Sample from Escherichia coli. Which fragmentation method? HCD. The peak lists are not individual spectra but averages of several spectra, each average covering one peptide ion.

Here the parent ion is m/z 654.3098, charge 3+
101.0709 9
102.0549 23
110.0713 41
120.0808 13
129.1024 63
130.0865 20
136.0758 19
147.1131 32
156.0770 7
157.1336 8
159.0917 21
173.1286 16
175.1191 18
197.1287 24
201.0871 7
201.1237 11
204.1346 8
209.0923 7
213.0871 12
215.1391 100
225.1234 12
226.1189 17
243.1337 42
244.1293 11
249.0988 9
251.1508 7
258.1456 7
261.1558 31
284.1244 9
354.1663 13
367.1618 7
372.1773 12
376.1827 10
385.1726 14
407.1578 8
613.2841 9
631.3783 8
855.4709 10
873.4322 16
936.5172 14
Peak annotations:
215.14 a2
129.10 y1-H2O
243.13 b2
110.07 imm H
147.11 y1
261.16 y2
102.05 imm E
159.09 imm W
130.09 y1-NH3
873.43 y8
385.17 int. PDAT
354.17 b3-H2O
213.09 int. PD
225.12 b2-H2O
372.18 b3
244.13 y2-NH3
376.18 y3
101.07 imm Q
613.28 int. PDATLD
284.12 int. PDA
Sequence: LEEWQHQHPDATLDNK, fairly high
Mods: none; Protein match: Cation efflux system protein CusA (cusA, P38054); Residues: 418-433; Protein's organism: Escherichia coli; Residues whose order the peaks leave open: L1-E2, W4-H8, P9-L13